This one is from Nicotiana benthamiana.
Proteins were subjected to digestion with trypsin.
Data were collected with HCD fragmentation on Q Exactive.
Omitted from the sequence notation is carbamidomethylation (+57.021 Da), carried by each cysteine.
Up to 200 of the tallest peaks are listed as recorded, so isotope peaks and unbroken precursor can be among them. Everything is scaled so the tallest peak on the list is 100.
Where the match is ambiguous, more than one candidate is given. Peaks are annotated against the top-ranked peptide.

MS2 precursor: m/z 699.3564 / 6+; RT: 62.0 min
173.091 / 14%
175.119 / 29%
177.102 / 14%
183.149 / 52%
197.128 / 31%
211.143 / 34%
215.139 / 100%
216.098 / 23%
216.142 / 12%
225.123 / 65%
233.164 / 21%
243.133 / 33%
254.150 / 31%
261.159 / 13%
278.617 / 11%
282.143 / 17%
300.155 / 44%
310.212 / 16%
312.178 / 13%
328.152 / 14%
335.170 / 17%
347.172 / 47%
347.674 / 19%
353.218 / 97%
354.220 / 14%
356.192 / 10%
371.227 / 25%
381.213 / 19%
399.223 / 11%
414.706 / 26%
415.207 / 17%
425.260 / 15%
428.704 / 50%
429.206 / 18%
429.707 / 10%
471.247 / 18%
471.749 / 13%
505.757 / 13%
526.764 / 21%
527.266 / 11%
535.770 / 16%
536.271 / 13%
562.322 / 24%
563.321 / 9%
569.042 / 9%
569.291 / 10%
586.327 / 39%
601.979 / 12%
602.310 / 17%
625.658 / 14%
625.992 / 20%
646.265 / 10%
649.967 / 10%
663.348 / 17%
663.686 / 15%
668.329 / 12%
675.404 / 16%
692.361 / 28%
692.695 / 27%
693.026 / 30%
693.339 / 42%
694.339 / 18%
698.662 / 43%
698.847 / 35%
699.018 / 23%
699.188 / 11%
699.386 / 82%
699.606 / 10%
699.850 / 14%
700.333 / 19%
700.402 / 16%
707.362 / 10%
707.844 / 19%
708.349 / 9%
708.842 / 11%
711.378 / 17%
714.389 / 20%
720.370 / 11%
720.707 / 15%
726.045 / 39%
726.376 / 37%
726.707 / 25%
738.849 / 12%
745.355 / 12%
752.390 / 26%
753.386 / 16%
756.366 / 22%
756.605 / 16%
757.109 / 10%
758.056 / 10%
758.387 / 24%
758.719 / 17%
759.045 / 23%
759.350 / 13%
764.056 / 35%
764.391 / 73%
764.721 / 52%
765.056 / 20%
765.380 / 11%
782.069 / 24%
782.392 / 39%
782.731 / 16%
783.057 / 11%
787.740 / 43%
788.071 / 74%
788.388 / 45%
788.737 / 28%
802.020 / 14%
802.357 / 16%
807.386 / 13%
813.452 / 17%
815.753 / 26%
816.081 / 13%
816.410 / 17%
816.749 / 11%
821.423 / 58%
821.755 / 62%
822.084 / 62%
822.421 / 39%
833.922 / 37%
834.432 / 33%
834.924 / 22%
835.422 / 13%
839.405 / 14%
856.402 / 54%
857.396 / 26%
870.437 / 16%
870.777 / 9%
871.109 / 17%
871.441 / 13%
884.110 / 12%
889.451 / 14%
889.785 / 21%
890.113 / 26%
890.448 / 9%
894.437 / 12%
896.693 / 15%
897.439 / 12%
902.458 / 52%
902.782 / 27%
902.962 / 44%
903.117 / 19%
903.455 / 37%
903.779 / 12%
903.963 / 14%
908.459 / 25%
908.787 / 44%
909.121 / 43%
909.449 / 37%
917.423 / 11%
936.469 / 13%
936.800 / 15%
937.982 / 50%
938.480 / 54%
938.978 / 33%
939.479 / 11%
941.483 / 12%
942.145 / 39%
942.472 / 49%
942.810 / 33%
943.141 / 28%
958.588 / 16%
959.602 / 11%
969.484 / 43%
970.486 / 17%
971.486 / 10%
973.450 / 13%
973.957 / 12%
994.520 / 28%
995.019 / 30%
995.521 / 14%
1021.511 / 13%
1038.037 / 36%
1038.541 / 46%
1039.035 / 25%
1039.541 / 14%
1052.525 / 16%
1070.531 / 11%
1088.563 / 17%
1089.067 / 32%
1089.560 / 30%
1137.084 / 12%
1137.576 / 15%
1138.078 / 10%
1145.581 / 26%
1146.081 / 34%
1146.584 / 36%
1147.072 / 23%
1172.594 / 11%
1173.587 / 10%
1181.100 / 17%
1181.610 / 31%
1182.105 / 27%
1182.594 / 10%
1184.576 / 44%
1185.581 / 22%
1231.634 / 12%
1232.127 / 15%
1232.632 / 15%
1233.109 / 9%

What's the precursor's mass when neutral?
Taking the proton mass 1.00728 off the m/z and then multiplying by 6 gives 4190.095 Da.

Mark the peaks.
175.119 -> y1 | 312.178 -> y2 | 425.260 -> y3 | 562.322 -> y4 | 675.404 -> y5 | 958.588 -> y8 | 752.390 -> y12^2 | 833.922 -> y13^2 | 902.458 -> y14^2 | 601.979 -> y14^3 | 937.982 -> y15^2 | 625.658 -> y15^3 | 994.520 -> y16^2 | 663.348 -> y16^3 | 1038.037 -> y17^2 | 692.361 -> y17^3 | 1088.563 -> y18^2 | 726.045 -> y18^3 | 1145.581 -> y19^2 | 764.056 -> y19^3 | 1181.100 -> y20^2 | 787.740 -> y20^3 | 1231.634 -> y21^2 | 821.423 -> y21^3 | 870.437 -> y22^3 | 889.451 -> y23^3 | 908.459 -> y24^3 | 942.145 -> y25^3 | 243.133 -> b2 | 300.155 -> b3 | 399.223 -> b4 | 1137.084 -> y19-NH3^2 | 1172.594 -> y20-NH3^2 | 225.123 -> b2-H2O | 282.143 -> b3-H2O | 381.213 -> b4-H2O | 215.139 -> a2 | 371.227 -> a4 | 216.098 -> internal TGG | 254.150 -> internal GVP | 310.212 -> internal VPI | 693.339 -> internal PIVMHD | 216.142 -> a2 M+1 | 563.321 -> y4 M+1 | 602.310 -> y14^3 M+1 | 625.992 -> y15^3 M+1 | 663.686 -> y16^3 M+1 | 692.695 -> y17^3 M+1 | 693.026 -> y17^3 M+2 | 694.339 -> internal PIVMHD M+1 | 726.376 -> y18^3 M+1 | 726.707 -> y18^3 M+2 | 764.391 -> y19^3 M+1 | 764.721 -> y19^3 M+2 | 765.056 -> y19^3 M+3 | 788.071 -> y20^3 M+1 | 821.755 -> y21^3 M+1 | 822.084 -> y21^3 M+2 | 822.421 -> y21^3 M+3 | 870.777 -> y22^3 M+1 | 871.109 -> y22^3 M+2 | 871.441 -> y22^3 M+3 | 889.785 -> y23^3 M+1 | 890.113 -> y23^3 M+2 | 890.448 -> y23^3 M+3 | 902.962 -> y14^2 M+1 | 908.787 -> y24^3 M+1 | 909.121 -> y24^3 M+2 | 909.449 -> y24^3 M+3 | 938.480 -> y15^2 M+1 | 938.978 -> y15^2 M+2 | 939.479 -> y15^2 M+3 | 942.472 -> y25^3 M+1 | 942.810 -> y25^3 M+2 | 943.141 -> y25^3 M+3 | 995.019 -> y16^2 M+1 | 995.521 -> y16^2 M+2 | 1038.541 -> y17^2 M+1 | 1039.035 -> y17^2 M+2 | 1039.541 -> y17^2 M+3 | 1089.067 -> y18^2 M+1 | 1089.560 -> y18^2 M+2 | 1137.576 -> y19-NH3^2 M+1 | 1138.078 -> y19-NH3^2 M+2 | 1146.081 -> y19^2 M+1 | 1146.584 -> y19^2 M+2 | 1181.610 -> y20^2 M+1 | 1182.105 -> y20^2 M+2 | 1232.127 -> y21^2 M+1 | 1232.632 -> y21^2 M+2

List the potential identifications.
#1 ELGVPIVMHDYLTGGFTANTSLAHYCRDNGLLLHIHR - 0.99

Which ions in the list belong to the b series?
b2, b3 and b4.

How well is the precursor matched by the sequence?
theoretical_mz=699.3563; error=+0.1 ppm.

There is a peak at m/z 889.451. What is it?
Ion: y23^3. m/z: 889.451. Corresponds to the last 23 residues (GFTANTSLAHYCRDNGLLLHIHR), charge 3+.

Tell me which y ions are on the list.
y1, y2, y3, y4, y5, y8, y12, y13, y14, y15, y16, y17, y18, y19, y20, y21, y22, y23, y24 and y25.